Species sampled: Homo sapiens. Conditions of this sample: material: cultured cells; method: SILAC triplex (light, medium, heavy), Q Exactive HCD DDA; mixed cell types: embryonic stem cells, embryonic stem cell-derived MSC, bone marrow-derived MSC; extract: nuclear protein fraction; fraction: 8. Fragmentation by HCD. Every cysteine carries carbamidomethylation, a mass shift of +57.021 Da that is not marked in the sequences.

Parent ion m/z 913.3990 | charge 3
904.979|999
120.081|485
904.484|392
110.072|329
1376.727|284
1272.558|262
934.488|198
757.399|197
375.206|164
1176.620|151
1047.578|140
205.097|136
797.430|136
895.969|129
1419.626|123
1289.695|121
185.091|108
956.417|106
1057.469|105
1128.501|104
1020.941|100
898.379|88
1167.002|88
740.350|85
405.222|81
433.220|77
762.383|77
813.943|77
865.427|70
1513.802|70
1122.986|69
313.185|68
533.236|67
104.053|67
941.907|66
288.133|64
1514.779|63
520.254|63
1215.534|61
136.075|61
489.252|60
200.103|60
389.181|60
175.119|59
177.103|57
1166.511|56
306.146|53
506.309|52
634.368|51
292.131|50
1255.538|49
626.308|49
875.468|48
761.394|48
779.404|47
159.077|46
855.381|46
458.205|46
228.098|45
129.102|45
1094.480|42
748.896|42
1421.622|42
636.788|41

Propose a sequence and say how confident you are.
FGTTSGFGTSGTSMFGSATTDNHNPMK (confident, 99%)

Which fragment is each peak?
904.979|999 unknown
120.081|485 Imm-F
904.484|392 unknown
110.072|329 Imm-H
1376.727|284 unknown
1272.558|262 y12
934.488|198 unknown
757.399|197 unknown
375.206|164 y3
1176.620|151 unknown
1047.578|140 unknown
205.097|136 b2
797.430|136 unknown
895.969|129 unknown
1419.626|123 y13
1289.695|121 unknown
185.091|108 unknown
956.417|106 y8
1057.469|105 y9
1128.501|104 y10
1020.941|100 y20++
898.379|88 y17++
1167.002|88 unknown
740.350|85 y6
405.222|81 unknown
433.220|77 unknown
762.383|77 unknown
813.943|77 unknown
865.427|70 unknown
1513.802|70 unknown
1122.986|69 y22++
313.185|68 unknown
533.236|67 b6-H2O
104.053|67 Imm-M
941.907|66 y18++
288.133|64 b3-H2O
1514.779|63 unknown
520.254|63 unknown
1215.534|61 y11
136.075|61 unknown
489.252|60 y4
200.103|60 unknown
389.181|60 b4-H2O
175.119|59 unknown
177.103|57 a2
1166.511|56 y23++
306.146|53 b3
506.309|52 unknown
634.368|51 unknown
292.131|50 int. SGF
1255.538|49 y12-NH3
626.308|49 y5
875.468|48 unknown
761.394|48 unknown
779.404|47 unknown
159.077|46 int. GT
855.381|46 y7
458.205|46 unknown
228.098|45 unknown
129.102|45 y1-H2O
1094.480|42 y21++
748.896|42 unknown
1421.622|42 unknown
636.788|41 y12++

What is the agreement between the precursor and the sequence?
Taking 913.3989 as the calculated m/z, the error equals +0.1 ppm.

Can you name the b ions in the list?
b2 and b3.

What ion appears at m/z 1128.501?
It is y10 at m/z 1128.501: the last 10 residues (ATTDNHNPMK), charge 1+.